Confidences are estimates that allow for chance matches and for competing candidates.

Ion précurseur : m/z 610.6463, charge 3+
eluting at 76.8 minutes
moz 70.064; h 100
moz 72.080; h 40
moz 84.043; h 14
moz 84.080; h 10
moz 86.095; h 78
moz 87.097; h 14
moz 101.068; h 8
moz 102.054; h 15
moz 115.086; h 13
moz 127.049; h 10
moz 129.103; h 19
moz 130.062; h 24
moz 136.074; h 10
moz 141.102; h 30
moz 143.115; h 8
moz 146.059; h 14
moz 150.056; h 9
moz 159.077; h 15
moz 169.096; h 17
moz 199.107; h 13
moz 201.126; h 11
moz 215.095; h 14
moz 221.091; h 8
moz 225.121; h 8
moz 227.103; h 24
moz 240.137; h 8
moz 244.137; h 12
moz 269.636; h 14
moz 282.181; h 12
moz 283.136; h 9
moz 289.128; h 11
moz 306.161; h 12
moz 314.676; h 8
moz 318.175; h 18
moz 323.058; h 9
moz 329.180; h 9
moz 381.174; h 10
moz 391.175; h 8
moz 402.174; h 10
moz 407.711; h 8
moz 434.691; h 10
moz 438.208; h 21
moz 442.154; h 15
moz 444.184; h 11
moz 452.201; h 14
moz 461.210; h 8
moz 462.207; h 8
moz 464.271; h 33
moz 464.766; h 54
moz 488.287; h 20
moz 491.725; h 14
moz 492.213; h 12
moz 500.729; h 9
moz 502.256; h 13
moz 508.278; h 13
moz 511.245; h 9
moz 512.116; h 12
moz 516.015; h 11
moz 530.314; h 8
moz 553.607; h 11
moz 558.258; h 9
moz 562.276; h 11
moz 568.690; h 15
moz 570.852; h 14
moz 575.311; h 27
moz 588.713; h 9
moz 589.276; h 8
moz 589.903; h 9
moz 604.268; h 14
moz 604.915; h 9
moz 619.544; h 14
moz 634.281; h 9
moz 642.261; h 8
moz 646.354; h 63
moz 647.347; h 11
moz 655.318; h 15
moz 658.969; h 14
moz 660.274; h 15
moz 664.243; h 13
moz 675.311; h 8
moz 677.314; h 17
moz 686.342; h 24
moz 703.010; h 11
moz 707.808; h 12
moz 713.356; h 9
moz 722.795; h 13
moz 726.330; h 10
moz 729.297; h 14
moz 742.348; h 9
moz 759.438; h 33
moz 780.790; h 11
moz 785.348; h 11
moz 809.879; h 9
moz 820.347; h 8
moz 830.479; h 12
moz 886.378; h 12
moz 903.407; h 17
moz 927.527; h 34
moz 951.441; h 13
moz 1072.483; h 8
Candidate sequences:
1. WFGK[+43.0058]DPEPALASGLGGGK, probability 50%
2. [+43.0058]-WFGKDPEPALASGLGGGK, probability 35%
Same sequence; the site is what is uncertain.
Measured neutral mass: 1828.917 Da
Fragment assignments, taking the likeliest candidate: 70.06 is imm P; 86.10 is imm L/I; 646.35 is y8; 927.53 is y11; 759.44 is y9; 464.27 is y11²⁺; 575.31 is y7; 488.29 is y6; 129.10 is y1-H2O; 318.18 is y4; 677.31 is b5; 903.41 is b7; 660.27 is b5-NH3; 102.05 is imm E; 452.20 is b7²⁺; 491.73 is b8-H2O²⁺; 84.04 is imm E-H2O; 508.28 is int PEPAL; 830.48 is y10; 282.18 is int PAL; 306.16 is a2; 492.21 is b8-NH3²⁺; 886.38 is b7-NH3; 562.28 is b4; 84.08 is imm K-NH3; 329.18 is int LASG; 500.73 is b8²⁺; 314.68 is y8-H2O²⁺; 391.18 is b3

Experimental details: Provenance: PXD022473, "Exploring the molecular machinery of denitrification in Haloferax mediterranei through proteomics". Source organism: Haloferax mediterranei ATCC 33500. Digestion: trypsin. The experiment used CID for fragmentation.